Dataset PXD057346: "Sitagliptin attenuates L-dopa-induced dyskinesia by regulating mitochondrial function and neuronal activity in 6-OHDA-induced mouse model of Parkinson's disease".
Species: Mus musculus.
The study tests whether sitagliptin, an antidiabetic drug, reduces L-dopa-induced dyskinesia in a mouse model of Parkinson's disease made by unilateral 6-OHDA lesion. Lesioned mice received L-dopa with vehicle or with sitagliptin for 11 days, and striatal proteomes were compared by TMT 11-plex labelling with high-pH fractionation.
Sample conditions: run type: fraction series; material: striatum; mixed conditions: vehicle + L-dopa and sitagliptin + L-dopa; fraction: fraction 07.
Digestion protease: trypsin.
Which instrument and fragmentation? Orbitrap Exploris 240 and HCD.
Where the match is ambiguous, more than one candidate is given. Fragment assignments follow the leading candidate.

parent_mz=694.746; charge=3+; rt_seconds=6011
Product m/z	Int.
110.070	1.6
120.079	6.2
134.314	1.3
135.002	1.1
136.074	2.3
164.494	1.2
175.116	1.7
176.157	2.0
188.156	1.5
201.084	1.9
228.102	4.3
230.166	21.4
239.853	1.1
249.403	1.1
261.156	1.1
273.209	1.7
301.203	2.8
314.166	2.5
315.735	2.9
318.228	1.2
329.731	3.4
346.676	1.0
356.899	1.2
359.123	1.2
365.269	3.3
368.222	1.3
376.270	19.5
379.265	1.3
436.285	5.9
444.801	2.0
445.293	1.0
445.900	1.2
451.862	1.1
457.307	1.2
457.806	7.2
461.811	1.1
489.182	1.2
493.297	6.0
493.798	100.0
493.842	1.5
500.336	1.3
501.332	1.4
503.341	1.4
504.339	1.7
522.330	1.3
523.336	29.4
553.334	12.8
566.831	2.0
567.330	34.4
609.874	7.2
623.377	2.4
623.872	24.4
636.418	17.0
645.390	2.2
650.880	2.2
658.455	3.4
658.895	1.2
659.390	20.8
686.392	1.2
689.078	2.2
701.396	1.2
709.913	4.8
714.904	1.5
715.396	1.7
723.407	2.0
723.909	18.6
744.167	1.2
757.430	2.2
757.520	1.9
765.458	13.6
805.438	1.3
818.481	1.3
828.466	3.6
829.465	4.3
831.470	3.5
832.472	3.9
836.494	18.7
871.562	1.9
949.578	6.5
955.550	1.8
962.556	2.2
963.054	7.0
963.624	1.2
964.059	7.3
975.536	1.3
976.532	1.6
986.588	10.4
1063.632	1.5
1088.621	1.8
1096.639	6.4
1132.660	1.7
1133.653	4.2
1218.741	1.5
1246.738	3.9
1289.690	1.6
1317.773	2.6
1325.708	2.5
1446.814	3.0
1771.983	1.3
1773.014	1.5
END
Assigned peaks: {"376.270": "y1 +K[TMT6plex]", "523.336": "y2 +F", "636.418": "y3 +I", "765.458": "y4 +E", "836.494": "y5 +A", "949.578": "y6 +L", "1096.639": "y7 +F", "1325.708": "y9 +ND", "301.203": "b1 +[TMT6plex]-A", "658.455": "b2 +K[TMT6plex]", "329.731": "b2^2", "757.520": "b3 +V", "379.265": "b3^2", "871.562": "b4 +N", "436.285": "b4^2", "986.588": "b5 +D", "493.798": "b5^2", "1133.653": "b6 +F", "567.330": "b6^2", "1246.738": "b7 +L", "623.872": "b7^2", "1317.773": "b8 +A", "659.390": "b8^2", "1446.814": "b9 +E", "723.909": "b9^2", "818.481": "y5-H2O", "650.880": "b8-NH3^2", "714.904": "b9-H2O^2", "715.396": "b9-NH3^2", "273.209": "a1", "1218.741": "a7", "201.084": "int. AE", "261.156": "int. FL", "314.166": "int. LAE", "686.392": "int. K[TMT6plex]VND", "120.079": "imm F", "230.166": "cleaved tag"}
Rank 1: [TMT6plex]-AK[TMT6plex]VNDFLAEIFK[TMT6plex]
Assignment confidence: very strong, 99%
Elemental formula: C90[13C]12H163N18[15N]3O24 | Theoretical neutral mass: 2081.2493 Da | Matched intensity: 73% | Backbone bonds with an ion: 11 of 11 | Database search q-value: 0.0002 | Source protein: Cytoskeleton-associated protein 5 (Ckap5, A2AGT5) | Location: 1827-1838